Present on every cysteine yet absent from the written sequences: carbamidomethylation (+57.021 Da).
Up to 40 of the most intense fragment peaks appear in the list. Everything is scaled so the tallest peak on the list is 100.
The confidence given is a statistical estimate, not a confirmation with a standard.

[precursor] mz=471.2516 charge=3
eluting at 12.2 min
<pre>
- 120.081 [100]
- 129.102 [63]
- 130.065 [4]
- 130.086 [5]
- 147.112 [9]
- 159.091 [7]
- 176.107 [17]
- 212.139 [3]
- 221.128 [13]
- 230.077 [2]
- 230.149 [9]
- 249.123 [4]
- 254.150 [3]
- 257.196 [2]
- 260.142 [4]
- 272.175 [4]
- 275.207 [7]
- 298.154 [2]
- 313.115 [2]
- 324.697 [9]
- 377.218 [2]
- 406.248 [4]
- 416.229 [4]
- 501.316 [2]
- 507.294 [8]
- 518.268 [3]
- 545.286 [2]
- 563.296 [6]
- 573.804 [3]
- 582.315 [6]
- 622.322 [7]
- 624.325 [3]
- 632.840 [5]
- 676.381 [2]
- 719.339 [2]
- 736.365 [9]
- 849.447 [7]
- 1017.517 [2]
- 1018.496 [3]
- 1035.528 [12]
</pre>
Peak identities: y1 +K at 147.112, y2 +K at 275.207, y3 +M at 406.248, y4 +T at 507.294, y4++ at 254.150, y5 +D at 622.322, y6 +N at 736.365, y7 +I at 849.447, y8 +W at 1035.528, y8++ at 518.268, y9++ +K at 582.315, y10++ +T at 632.840, b2 +FT at 249.123, b3 +K at 377.218, b4 +W at 563.296, b5 +I at 676.381, y1-H2O at 129.102, y1-NH3 at 130.086, y2-H2O at 257.196, y6-NH3 at 719.339, y8-H2O at 1017.517, y8-NH3 at 1018.496, y9-NH3++ at 573.804, b4-H2O at 545.286, a2 at 221.128, int. TK-H2O at 212.139, int. ND at 230.077, int. TK at 230.149, int. MK at 260.142, int. TKW at 416.229, imm. F at 120.081, imm. W at 159.091
Candidate: FTKWINDTMKK (99%)
Calculated mass: 1410.7330 Da
Precursor error: +0.0 ppm
Explained intensity: 88%
Bonds covered: 10 of 10
Protein match: Kallikrein-7 (KLK7, P49862)
Location: 241-251
Organism: Homo sapiens

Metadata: The sample material stems from Homo sapiens. Development of a multiplex selected reaction monitoring assay for 15 human tissue kallikreins using synthetic heavy-labeled peptides. Performance was tested on several mass spectrometers and on seminal plasma, sweat and cervico-vaginal fluid. Proteins were proteolysed with trypsin. MS2 fragmentation method: HCD.